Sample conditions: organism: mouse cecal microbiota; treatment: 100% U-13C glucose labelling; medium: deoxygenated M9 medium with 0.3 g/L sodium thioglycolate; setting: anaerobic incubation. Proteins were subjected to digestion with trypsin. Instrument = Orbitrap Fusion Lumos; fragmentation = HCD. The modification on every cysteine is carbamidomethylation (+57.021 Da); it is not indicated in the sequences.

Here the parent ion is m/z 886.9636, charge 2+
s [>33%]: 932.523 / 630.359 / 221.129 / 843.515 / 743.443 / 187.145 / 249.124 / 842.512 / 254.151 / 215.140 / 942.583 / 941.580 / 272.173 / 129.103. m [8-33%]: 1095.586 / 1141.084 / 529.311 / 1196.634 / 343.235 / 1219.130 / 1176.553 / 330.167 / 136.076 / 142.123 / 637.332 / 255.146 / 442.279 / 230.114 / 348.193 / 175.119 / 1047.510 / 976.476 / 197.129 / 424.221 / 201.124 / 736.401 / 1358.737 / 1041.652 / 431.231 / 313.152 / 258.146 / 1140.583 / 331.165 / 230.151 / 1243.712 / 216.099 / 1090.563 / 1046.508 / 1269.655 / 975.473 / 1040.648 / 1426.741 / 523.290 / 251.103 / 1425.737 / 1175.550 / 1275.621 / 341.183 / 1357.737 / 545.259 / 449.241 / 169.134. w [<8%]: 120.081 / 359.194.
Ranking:
1. TFVTQTYPVVNVGGYK: 0.99
Modifications: none
Calculated mass: 1771.9145 Da
Mass error: -1.0 ppm
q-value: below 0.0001
Residues whose order the peaks leave open: T1-F2, P8-V9, G13-K16
What each peak is: 120.08 = immonium F | 129.10 = y1-H2O | 136.08 = immonium Y | 221.13 = a2 | 249.12 = b2 | 348.19 = b3 | 424.22 = y4 | 431.23 = b4-H2O | 449.24 = b4 | 523.29 = y5 | 637.33 = y6 | 736.40 = y7 | 932.52 = y9 | 1095.59 = y10 | 1196.63 = y11 | 1425.74 = y13 | 1426.74 = y13 isotope